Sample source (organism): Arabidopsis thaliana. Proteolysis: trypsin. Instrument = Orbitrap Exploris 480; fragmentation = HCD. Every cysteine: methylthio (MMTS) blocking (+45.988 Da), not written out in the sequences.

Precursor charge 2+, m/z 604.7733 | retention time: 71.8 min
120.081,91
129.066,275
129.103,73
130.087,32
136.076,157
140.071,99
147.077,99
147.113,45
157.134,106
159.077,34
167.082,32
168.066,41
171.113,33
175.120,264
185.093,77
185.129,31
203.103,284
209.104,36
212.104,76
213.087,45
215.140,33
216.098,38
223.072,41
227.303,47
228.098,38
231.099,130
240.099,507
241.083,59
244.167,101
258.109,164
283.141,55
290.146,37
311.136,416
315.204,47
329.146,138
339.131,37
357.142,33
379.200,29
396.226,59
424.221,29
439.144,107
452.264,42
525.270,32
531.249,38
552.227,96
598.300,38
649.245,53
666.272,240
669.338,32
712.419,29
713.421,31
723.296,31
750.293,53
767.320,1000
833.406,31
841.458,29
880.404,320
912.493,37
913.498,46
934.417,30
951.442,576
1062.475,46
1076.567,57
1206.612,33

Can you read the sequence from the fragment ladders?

The neutral mass is 1207.532 Da for the 2+ precursor at m/z 604.7733.

y ladder, starting at 19.018 for water plus a proton, read from the C-terminus:
y1 175.120: +156.102 = R
y2 290.146: +115.026 = D
y3 439.144: +148.998 = C(+45.99)
y4 552.227: +113.083 = L/I
y5 666.272: +114.045 = N
y6 767.320: +101.048 = T
y7 880.404: +113.084 = L/I
y8 951.442: +71.038 = A
What is left from the last y ion to MH+: 257.10 = tentatively A + W, or E + Q, order unknown

Starting from a proton (1.007), the b series reads from the N-terminus:
b2 258.109: +257.102 = tentatively A + W, or E + Q, order unknown
b3 329.146: +71.037 = A

What the steps support is {257.102}ALTNLCDR; they leave the rest open. Each L may be isoleucine.

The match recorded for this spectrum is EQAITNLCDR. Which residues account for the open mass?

The gap of 257.102 is EQ, calculated 257.101.
Whole peptide: calculated 1207.533 Da, measured 1207.532.

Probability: 99%
Fragment assignments: 157.134: int. AI-28, 175.120: y1, 185.129: int. AI, 215.140: int. IT, 216.098: int. TN, 240.099: b2-18, 241.083: b2-17, 258.109: b2, 290.146: y2, 311.136: b3-18, 329.146: b3, 424.221: b4-18, 439.144: y3, 525.270: b5-18, 531.249: y9-18^2+, 552.227: y4, 649.245: y5-17, 666.272: y5, 750.293: y6-17, 767.320: y6, 880.404: y7, 934.417: y8-17, 951.442: y8, 1062.475: y9-17